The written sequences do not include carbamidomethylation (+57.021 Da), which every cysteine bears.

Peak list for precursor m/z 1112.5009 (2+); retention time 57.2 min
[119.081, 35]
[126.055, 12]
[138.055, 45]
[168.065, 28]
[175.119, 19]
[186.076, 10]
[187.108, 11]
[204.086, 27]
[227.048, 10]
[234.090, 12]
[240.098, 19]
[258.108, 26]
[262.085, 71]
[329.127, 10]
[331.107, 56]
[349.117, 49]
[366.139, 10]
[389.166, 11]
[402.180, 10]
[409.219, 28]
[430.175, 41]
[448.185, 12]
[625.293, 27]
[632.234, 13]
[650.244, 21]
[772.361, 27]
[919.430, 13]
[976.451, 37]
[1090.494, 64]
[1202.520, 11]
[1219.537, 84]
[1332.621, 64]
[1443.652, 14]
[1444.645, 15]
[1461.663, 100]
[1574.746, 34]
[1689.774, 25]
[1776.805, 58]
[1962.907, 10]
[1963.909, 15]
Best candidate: TCSVSDIEIENGFFSESFR
Conf.: very high
Next best: none in contention
Modifications: only the fixed ones | Precursor mass error: +3.7 ppm | Bond coverage: 15 of 18 | Measured neutral mass: 2222.987 Da | Residues the ladder does not order: T1-C2, S15-E16, S17-F18
Ion assignments: 1461.663 [y12], 1219.537 [y10], 262.085 [b2], 1090.494 [y9], 1332.621 [y11], 1776.805 [y15], 331.107 [b3-18], 349.117 [b3], 430.175 [b4-18], 976.451 [y8], 1574.746 [y13], 409.219 [y3], 772.361 [y6], 625.293 [y5], 1689.774 [y14], 650.244 [b6], 175.119 [y1], 1963.909 [y17 isotope], 1444.645 [y12-17], 1443.652 [y12-18], 919.430 [y7], 632.234 [b6-18], 234.090 [a2], 448.185 [b4], 389.166 [internal SVSD], 1202.520 [y10-17], 187.108 [internal SV], 1962.907 [y17]

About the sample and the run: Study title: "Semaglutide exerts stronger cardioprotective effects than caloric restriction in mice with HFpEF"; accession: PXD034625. This sample is of Mus musculus origin. Sample details: material: blood plasma. Proteolytic enzyme: trypsin. Fragmentation was done with HCD.